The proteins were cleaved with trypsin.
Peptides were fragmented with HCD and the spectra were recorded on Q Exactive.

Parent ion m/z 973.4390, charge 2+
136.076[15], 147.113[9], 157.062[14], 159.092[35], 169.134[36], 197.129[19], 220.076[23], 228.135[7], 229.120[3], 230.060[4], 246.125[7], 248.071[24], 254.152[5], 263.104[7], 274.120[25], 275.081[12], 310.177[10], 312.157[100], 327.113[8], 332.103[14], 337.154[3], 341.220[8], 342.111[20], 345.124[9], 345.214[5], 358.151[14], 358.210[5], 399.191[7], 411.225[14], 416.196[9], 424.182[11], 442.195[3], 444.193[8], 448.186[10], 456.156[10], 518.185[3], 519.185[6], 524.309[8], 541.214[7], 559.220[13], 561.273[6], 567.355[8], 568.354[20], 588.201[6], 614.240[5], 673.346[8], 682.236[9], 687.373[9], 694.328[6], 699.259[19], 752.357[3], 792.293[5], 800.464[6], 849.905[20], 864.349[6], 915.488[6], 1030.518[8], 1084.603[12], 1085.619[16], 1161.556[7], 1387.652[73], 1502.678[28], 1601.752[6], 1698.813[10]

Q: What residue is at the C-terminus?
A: K, lysine.

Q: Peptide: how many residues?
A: A total of 16 residues.

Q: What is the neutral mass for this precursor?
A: It comes to 1944.863 Da, via (m/z − 1.00728) × 2.

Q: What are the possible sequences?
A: C[Carbamidomethyl]SPVDPEMDDLYITYK - almost certain

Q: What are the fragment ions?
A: Imm-Y = 136.076 | y1 = 147.113 | a2 = 220.076 | b2-18 = 230.060 | b2 = 248.071 | y2 = 310.177 | internal PVD = 312.157 | b3-18 = 327.113 | b3 = 345.124 | internal SPVD = 399.191 | y3 = 411.225 | a4 = 416.196 | b4 = 444.193 | y4 = 524.309 | b5-18 = 541.214 | b5 = 559.220 | internal PEMDD = 588.201 | y5 = 687.373 | y11^2 = 694.328 | y6 = 800.464 | y14^2 = 849.905 | y7 = 915.488 | y8 = 1030.518 | y9 = 1161.556 | y11 = 1387.652 | y12 = 1502.678 | y13 = 1601.752 | y14 = 1698.813